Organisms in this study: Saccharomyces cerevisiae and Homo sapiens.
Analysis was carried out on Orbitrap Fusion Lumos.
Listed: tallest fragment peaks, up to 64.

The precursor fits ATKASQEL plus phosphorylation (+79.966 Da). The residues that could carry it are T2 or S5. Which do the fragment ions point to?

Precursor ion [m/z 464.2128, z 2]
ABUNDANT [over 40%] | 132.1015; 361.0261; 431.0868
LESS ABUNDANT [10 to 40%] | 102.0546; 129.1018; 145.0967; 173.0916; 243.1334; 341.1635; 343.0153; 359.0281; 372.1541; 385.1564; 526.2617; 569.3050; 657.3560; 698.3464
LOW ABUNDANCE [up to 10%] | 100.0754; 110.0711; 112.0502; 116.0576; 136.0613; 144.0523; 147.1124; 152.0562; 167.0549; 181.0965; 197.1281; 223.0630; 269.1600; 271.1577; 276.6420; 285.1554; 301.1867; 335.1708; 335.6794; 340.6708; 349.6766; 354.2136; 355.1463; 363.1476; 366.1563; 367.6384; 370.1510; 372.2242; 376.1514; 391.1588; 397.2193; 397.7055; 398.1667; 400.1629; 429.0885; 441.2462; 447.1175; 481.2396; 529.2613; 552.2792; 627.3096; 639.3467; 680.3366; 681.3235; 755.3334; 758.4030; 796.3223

Assigned site S5: ATKAS[+79.9663]QEL. Fits S5, not T2: b2 at 173.0916, b4 at 372.2242 and y6 at 755.3334.

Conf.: 0.99
Peak annotations:
immonium E: 102.0546
y1: 132.1015
a2: 145.0967
b2: 173.0916
y2-H2O: 243.1334
b6-H3PO4²⁺: 285.1554
b3: 301.1867
b7-H3PO4²⁺: 349.6766
b4-H2O: 354.2136
b4: 372.2242
b5-H3PO4: 441.2462
y5-H3PO4: 529.2613
b6-H3PO4: 569.3050
y6-H3PO4: 657.3560
b7-H3PO4: 698.3464
y6: 755.3334
y7-H3PO4: 758.4030
b7: 796.3223